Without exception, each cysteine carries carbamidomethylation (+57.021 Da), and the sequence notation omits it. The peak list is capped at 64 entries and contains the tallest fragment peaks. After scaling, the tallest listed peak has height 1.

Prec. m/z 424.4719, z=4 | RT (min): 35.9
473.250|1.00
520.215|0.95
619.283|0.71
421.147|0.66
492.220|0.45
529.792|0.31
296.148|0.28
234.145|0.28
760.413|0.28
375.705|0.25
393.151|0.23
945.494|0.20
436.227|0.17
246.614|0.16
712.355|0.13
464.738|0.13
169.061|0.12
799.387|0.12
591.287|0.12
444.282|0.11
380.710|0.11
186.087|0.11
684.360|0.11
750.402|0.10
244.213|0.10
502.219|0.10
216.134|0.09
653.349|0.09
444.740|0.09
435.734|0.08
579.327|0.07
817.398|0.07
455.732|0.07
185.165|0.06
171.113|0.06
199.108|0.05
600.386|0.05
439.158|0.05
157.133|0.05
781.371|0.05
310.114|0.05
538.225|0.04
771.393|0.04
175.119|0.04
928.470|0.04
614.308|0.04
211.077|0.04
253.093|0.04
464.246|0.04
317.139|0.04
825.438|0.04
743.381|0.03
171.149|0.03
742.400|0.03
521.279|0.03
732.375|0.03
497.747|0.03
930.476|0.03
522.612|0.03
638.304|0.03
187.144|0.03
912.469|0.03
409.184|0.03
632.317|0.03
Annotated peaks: 234.145 -> y_2, 444.282 -> y_4, 600.386 -> y_5, 760.413 -> y_6, 380.710 -> y_6(2+), 444.740 -> y_7(2+), 945.494 -> y_8, 473.250 -> y_8(2+), 529.792 -> y_9(2+), 579.327 -> y_10(2+), 522.612 -> y_14(3+), 439.158 -> b_4, 538.225 -> b_5, 216.134 -> y_2-H2O, 742.400 -> y_6-H2O, 743.381 -> y_6-NH3, 435.734 -> y_7-H2O(2+), 436.227 -> y_7-NH3(2+), 928.470 -> y_8-NH3, 464.246 -> y_8-H2O(2+), 464.738 -> y_8-NH3(2+), 521.279 -> y_9-NH3(2+), 169.061 -> b_2-H2O, 421.147 -> b_4-H2O, 211.077 -> b_4-H2O(2+), 520.215 -> b_5-H2O, 619.283 -> b_6-H2O, 732.375 -> b_7-H2O, 171.113 -> int. IG, 186.087 -> int. GQ, 253.093 -> int. DH, 310.114 -> int. GDH, 317.139 -> int. CR, 409.184 -> int. GDHV, 502.219 -> int. GQCR
Ranked matches:
1. EGDHVVIGQCRPLSK | 99%
Mods: only the fixed ones; Elemental formula: C71H119N23O23S; Theoretical neutral mass: 1693.8570 Da; Measured neutral mass: 1693.858 Da; Stretches of unproven order: G2-H4, P12-L13, S14-K15

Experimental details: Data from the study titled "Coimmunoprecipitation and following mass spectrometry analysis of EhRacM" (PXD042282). The sample originates from Entamoeba histolytica HM-1:IMSS. Experimental condition: strain: HM-1:IMSS; material: trophozoites; genotype: empty vector (pEhEx-HA mock); treatment: DSP crosslinking; medium: BIS medium; extract: anti-HA co-immunoprecipitation eluate. Proteins were cut into peptides with trypsin. Acquisition was done on Orbitrap Fusion Lumos.